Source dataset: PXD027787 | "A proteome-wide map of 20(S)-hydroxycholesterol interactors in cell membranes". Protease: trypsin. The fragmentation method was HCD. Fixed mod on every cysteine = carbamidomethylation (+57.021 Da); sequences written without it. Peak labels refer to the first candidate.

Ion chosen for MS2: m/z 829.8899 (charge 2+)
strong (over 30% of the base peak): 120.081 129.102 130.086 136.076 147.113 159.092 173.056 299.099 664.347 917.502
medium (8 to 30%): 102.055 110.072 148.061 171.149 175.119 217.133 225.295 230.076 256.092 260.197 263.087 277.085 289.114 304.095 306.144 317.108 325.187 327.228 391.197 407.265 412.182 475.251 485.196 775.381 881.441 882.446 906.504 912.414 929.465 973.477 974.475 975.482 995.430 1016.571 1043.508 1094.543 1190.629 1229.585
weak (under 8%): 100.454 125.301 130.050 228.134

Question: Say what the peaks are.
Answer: 147.113 = y1, 260.197 = y2, 407.265 = y3, 664.347 = y5, 929.465 = y7, 1043.508 = y8, 1229.585 = y9, 173.056 = b1, 230.076 = b2, 317.108 = b3, 995.430 = b8, 129.102 = y1-H2O, 130.086 = y1-NH3, 775.381 = y6-NH3, 299.099 = b3-H2O, 412.182 = b4-H2O, 289.114 = a3, 102.055 = imm. E, 110.072 = imm. H, 120.081 = imm. F, 159.092 = imm. W

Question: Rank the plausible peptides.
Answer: [Carbamyl]-EGSIWNHQPCFLK
Certainty: strong, 85%

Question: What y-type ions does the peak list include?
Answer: y1, y2, y3, y5, y7, y8 and y9.